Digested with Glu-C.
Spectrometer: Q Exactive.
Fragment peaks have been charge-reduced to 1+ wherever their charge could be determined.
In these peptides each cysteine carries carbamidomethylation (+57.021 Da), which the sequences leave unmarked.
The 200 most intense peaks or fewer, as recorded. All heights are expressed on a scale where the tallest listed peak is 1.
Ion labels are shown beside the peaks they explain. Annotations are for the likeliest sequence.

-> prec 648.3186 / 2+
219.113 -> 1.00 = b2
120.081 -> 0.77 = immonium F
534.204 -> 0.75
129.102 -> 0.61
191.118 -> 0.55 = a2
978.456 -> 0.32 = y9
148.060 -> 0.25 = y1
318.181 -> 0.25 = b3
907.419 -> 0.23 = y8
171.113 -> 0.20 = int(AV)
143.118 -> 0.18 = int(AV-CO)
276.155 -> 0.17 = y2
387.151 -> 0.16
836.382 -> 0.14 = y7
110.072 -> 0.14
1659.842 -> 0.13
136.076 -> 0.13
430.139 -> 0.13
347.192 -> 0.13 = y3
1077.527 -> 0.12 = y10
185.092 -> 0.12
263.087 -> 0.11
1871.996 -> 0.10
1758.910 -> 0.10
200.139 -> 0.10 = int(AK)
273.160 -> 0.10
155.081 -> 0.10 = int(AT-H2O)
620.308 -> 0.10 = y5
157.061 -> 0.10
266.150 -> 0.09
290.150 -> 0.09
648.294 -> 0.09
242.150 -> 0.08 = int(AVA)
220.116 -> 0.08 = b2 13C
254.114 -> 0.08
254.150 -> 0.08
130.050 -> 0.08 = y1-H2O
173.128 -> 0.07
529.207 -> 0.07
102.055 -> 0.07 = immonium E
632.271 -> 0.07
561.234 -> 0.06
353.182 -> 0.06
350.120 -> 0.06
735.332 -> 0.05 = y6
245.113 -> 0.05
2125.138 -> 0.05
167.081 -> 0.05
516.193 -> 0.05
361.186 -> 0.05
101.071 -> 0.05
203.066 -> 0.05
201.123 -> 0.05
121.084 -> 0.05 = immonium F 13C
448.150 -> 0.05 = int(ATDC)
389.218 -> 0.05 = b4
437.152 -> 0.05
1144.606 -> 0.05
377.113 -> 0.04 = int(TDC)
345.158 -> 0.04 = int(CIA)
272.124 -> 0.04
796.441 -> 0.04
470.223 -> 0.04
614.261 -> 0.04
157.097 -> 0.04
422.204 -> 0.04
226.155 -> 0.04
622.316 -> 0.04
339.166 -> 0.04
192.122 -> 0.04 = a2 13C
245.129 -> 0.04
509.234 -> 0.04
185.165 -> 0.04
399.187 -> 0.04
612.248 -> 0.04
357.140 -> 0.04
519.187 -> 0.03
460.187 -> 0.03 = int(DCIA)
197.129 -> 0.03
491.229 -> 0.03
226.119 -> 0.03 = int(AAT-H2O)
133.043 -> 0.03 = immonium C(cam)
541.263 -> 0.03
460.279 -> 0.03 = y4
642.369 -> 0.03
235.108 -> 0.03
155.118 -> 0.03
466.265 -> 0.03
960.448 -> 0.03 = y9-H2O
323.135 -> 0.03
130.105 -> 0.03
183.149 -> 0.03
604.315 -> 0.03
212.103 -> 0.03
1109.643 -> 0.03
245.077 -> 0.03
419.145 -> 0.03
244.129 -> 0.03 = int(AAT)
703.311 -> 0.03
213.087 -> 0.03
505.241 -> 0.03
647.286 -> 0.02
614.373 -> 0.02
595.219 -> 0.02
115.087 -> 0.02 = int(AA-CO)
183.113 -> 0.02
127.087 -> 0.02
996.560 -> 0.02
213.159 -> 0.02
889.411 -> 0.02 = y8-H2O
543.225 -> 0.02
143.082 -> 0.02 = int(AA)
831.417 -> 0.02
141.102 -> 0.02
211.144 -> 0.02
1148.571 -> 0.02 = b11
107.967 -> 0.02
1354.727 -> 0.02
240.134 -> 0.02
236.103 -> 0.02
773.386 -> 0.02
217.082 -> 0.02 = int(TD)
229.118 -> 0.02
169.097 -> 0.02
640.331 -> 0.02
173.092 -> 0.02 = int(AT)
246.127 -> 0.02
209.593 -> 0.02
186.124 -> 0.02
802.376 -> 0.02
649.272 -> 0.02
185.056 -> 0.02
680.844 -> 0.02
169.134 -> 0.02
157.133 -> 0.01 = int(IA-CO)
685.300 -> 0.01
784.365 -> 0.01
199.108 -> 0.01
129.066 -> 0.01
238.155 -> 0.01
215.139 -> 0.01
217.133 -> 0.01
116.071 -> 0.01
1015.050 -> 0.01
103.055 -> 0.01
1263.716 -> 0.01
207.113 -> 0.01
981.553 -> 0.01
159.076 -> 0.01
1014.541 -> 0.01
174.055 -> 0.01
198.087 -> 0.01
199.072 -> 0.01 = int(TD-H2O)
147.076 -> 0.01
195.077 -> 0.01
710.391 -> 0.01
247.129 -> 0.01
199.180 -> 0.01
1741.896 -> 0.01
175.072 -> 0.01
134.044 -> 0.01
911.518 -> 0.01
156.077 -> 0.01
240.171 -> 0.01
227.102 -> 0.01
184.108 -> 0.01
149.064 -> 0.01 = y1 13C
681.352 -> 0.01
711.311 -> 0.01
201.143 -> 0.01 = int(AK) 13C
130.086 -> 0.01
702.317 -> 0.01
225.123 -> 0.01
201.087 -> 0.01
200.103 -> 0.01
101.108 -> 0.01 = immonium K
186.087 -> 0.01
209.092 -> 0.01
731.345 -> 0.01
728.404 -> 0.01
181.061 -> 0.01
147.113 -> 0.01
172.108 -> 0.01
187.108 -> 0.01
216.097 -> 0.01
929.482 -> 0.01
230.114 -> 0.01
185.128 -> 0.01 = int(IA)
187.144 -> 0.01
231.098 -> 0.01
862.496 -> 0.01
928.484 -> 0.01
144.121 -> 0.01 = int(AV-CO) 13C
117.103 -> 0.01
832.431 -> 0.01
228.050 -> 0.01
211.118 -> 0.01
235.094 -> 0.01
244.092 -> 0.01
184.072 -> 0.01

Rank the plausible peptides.
FAVAATDCIAKE
P(correct): 99%
Alternative assignments: none

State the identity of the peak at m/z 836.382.
m/z 836.382 represents y7, namely the last 7 residues (TDCIAKE), charge 1+.

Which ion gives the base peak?
Ion b2 is the peak at m/z 219.113: the first 2 residues (FA), charge 1+.

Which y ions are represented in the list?
y1, y2, y3, y4, y5, y6, y7, y8, y9 and y10.

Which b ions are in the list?
b2, b3, b4 and b11.